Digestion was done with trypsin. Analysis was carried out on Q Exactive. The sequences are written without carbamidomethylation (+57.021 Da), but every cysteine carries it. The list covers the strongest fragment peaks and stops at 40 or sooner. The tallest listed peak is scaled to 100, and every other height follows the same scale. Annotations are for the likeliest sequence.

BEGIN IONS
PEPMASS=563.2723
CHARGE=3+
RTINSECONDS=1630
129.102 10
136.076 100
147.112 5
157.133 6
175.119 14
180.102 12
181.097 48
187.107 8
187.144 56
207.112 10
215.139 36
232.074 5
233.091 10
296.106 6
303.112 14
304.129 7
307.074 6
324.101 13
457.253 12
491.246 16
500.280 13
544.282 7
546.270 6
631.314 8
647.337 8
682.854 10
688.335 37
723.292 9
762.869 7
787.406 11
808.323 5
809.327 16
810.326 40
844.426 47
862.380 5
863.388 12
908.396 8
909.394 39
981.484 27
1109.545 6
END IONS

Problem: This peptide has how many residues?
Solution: The peptide is 16 residues long.

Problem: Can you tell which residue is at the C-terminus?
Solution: Arginine, R.

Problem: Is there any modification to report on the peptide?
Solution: None to report.

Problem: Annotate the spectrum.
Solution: y1 +R at 175.119; y4 +PGQ at 457.253; y5 +S at 544.282; y6 +S at 631.314; y7 +G at 688.335; y8 +V at 787.406; y9 +G at 844.426; y10 +H at 981.484; y10 2+ at 491.246; y11 +Q at 1109.545; y13 2+ +AL at 647.337; y14 2+ +A at 682.854; y15 2+ +C at 762.869; b2 +YC at 324.101; y11-H2O 2+ at 546.270; a2 at 296.106; int CA at 232.074; int CAA at 303.112; imm(Y) at 136.076

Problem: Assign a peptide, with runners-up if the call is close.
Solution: YCAALQHGVGSSPGQR [very strong, 99%]